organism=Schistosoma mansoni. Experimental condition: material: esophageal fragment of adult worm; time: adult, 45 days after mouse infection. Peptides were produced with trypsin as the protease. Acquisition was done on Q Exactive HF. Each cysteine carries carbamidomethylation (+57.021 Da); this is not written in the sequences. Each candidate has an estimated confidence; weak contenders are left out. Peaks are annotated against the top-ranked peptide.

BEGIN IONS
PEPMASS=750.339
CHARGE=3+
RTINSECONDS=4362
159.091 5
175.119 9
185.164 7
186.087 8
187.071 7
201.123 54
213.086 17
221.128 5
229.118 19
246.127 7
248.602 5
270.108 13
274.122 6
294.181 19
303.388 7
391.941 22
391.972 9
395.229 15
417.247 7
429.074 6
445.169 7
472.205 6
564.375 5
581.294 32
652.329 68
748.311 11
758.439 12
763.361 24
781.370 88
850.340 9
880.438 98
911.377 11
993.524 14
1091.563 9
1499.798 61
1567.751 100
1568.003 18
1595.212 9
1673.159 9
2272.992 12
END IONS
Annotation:
  186.087 internal-GQ
  187.071 internal-GE
  201.123 a2
  213.086 internal-PD
  229.118 b2
  246.127 internal-CL-CO
  270.108 internal-GPD
  274.122 internal-CL
  294.181 y2
  395.229 y3
  581.294 y5
  652.329 y6
  748.311 b7
  763.361 y7-H2O
  781.370 y7
  880.438 y8
  911.377 b8
  993.524 y9
ID: DLGPDSYYGQCLVEAGETFK - 0.99
Modified residues: only the fixed ones; Elemental formula: C99H145N23O35S; Calculated monoisotopic mass: 2247.9994 Da; Bond coverage: 10 of 19; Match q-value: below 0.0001; Precursor neutral mass: 2247.995 Da